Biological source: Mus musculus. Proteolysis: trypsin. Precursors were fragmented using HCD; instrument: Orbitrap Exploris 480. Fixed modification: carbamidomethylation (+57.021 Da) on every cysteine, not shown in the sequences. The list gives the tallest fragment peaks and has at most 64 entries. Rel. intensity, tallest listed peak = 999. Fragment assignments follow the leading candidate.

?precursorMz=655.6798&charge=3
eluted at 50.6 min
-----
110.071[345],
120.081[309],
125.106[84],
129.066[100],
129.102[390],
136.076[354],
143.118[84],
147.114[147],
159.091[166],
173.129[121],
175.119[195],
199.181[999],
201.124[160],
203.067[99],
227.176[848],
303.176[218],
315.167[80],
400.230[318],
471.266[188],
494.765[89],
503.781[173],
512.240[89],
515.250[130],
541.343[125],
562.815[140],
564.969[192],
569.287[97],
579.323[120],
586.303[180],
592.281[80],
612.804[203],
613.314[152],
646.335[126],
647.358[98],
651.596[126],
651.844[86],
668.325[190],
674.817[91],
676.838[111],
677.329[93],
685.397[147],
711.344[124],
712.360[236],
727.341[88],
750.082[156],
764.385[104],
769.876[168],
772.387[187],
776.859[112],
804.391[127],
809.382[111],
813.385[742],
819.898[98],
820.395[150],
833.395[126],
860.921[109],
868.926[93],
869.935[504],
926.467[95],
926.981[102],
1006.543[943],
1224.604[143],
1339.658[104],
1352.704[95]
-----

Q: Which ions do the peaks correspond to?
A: 110.071 [immonium H] | 129.066 [GA internal] | 173.129 [LS-CO internal] | 175.119 [y1] | 199.181 [a2] | 201.124 [LS internal] | 203.067 [SD internal] | 227.176 [b2] | 303.176 [y3] | 400.230 [y4] | 471.266 [y5] | 494.765 [y10-H2O^2] | 503.781 [y10^2] | 569.287 [y11^2] | 612.804 [y12^2] | 668.325 [y13-NH3^2] | 676.838 [y13^2] | 685.397 [y7] | 712.360 [y14^2] | 769.876 [y15^2] | 804.391 [y16-H2O^2] | 813.385 [y16^2] | 860.921 [y17-H2O^2] | 869.935 [y17^2] | 926.467 [y18^2] | 1006.543 [y10] | 1224.604 [y12]

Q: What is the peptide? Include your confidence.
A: LLLSDAQSMPSHTLAPGAR
Confidence: 0.99
Runners-up: none

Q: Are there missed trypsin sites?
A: Count: 0.

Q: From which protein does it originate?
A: Adenylate cyclase type 7 (Adcy7, P51829), residues 783 to 801.

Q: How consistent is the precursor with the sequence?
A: Calc. m/z 655.6789, error +1.3 ppm.